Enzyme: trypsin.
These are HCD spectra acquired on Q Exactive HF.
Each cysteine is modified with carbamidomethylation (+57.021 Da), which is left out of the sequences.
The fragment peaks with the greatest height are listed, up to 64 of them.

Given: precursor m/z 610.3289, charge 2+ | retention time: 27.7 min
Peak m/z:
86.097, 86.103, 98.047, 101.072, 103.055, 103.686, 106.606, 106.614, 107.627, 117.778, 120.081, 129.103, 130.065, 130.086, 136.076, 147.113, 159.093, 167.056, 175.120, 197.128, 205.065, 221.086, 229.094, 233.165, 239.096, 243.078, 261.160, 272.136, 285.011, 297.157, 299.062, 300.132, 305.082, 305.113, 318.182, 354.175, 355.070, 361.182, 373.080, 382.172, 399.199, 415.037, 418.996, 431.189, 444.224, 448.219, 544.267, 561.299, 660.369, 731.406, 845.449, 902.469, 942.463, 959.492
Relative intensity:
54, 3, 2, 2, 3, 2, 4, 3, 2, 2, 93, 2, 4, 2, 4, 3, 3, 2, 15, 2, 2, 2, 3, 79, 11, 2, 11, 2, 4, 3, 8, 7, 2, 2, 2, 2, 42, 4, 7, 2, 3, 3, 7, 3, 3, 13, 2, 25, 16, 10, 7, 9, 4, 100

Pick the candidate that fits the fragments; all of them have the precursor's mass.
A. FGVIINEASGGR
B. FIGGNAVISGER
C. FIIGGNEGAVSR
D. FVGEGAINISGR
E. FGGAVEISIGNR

Option: B; peptide: FIGGNAVISGER.

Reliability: 0.99
Identified fragments: y1 at 175.120, y3 at 361.182, y4 at 448.219, y5 at 561.299, y6 at 660.369, y7 at 731.406, y8 at 845.449, y9 at 902.469, y10 at 959.492, b2 at 261.160, b3 at 318.182, y4-NH3 at 431.189, y10-NH3 at 942.463, a2 at 233.165, internal GGN at 229.094, internal GGNA at 300.132, Imm-L/I at 86.097, Imm-F at 120.081